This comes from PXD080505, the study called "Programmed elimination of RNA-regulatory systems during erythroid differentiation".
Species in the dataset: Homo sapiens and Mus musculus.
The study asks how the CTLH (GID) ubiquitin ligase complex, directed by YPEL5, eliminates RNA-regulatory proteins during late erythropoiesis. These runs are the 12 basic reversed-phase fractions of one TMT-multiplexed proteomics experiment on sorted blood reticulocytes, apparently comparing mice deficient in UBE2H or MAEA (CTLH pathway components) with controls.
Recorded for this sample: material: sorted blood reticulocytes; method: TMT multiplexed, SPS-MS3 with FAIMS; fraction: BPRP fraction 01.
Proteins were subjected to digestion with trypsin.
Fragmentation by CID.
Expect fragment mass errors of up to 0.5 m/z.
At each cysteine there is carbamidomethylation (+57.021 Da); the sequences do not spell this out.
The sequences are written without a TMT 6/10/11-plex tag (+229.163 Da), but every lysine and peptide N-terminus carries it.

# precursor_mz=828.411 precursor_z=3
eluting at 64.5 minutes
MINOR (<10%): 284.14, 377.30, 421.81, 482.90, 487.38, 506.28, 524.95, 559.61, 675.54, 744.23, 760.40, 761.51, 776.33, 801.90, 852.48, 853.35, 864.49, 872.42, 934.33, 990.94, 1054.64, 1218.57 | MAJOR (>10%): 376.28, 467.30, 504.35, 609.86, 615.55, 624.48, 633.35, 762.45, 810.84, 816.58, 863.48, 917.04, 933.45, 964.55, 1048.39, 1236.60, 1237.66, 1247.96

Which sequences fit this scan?
FEGPCIDSTPWTTEEQK (very high, 99%)

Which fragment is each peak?
376.28 -> y1; 504.35 -> y2; 633.35 -> y3; 762.45 -> y4; 863.48 -> y5; 964.55 -> y6; 482.90 -> y6++; 624.48 -> y8++; 377.30 -> b1; 506.28 -> b2; 933.45 -> b6; 467.30 -> b6++; 1048.39 -> b7; 524.95 -> b7++; 1236.60 -> b9; 760.40 -> b11++; 810.84 -> b12++; 990.94 -> b15++; 487.38 -> y2-NH3; 615.55 -> y8-H2O++; 1218.57 -> b9-H2O; 609.86 -> b9-H2O++; 801.90 -> b12-H2O++; 852.48 -> b13-H2O++; 917.04 -> b14-H2O++; 864.49 -> y5 13C; 934.33 -> b6 13C; 1237.66 -> b9 13C